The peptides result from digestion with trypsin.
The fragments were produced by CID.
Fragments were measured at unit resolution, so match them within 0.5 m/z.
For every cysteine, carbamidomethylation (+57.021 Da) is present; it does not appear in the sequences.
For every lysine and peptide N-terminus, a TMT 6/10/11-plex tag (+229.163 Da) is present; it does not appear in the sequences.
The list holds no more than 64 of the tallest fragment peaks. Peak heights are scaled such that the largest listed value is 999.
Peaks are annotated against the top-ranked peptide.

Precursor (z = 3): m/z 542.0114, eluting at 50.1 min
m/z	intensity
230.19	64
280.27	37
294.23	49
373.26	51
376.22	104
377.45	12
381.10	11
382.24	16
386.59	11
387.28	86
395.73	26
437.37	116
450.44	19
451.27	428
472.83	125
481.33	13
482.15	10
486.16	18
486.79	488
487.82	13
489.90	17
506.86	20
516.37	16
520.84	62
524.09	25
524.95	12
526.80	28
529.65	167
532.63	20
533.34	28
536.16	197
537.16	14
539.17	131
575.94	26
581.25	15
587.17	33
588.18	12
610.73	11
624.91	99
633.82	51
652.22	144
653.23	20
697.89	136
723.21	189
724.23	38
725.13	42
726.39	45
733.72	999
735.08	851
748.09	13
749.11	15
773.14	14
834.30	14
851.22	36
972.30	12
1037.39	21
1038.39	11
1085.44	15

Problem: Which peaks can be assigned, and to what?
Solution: 294.23 is b1++ | 376.22 is y1+ | 387.28 is b2++ | 451.27 is b3++ | 486.79 is b4++ | 536.16 is prec-H2O+++ | 539.17 is y2+ | 587.17 is b1+ | 588.18 is b1+ iso1 | 624.91 is b6++ | 652.22 is y3+ | 653.23 is y3+ iso1 | 723.21 is y4+ | 724.23 is y4+ iso1 | 851.22 is y5+ | 1037.39 is y6+ | 1038.39 is y6+ iso1

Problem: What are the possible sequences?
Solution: KWQAIYK
Confidence: near certain

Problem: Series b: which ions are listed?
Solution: b1, b2, b3, b4 and b6.

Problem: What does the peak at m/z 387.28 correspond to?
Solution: m/z 387.28 is assigned as b2++, that is, the first 2 residues (KW), charge 2+.